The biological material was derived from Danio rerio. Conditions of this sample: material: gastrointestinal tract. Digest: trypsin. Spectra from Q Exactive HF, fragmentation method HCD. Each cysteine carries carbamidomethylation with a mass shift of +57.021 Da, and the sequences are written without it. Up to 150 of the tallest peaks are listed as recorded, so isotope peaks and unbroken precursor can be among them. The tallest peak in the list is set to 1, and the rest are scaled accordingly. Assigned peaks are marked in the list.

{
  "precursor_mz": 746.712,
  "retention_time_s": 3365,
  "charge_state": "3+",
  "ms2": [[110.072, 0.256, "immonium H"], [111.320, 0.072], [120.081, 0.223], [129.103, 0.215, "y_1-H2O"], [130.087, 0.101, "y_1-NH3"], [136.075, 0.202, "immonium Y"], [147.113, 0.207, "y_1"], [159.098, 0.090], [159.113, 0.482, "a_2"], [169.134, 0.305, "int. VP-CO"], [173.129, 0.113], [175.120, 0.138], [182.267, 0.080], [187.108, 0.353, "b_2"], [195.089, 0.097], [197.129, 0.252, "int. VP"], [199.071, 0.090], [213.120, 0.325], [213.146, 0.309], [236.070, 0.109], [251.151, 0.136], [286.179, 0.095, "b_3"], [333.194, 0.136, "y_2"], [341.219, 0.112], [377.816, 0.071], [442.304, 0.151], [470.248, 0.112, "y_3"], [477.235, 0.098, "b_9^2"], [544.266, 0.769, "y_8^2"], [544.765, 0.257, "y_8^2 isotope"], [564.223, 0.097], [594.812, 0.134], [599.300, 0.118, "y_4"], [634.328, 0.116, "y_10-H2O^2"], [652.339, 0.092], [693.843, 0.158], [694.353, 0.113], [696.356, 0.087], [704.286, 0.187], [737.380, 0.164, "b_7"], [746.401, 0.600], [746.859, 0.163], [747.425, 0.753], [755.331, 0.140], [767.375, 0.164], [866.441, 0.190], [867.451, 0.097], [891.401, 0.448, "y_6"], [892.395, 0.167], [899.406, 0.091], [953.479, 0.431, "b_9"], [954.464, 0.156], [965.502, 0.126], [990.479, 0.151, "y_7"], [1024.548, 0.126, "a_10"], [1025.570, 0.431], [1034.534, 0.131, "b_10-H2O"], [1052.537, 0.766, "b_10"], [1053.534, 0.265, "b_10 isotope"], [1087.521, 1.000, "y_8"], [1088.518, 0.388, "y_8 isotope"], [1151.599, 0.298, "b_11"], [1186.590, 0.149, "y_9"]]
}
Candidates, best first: {"SVVLNSHTDVVPVYEEHWK": "near certain"}
Chemical formula: C102H152N26O31
Calculated mass: 2237.1117 Da
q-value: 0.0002
Observed mass: 2237.114 Da
Residues the ladder does not order: S1-V2, L4-H7, T8-D9, Y14-E15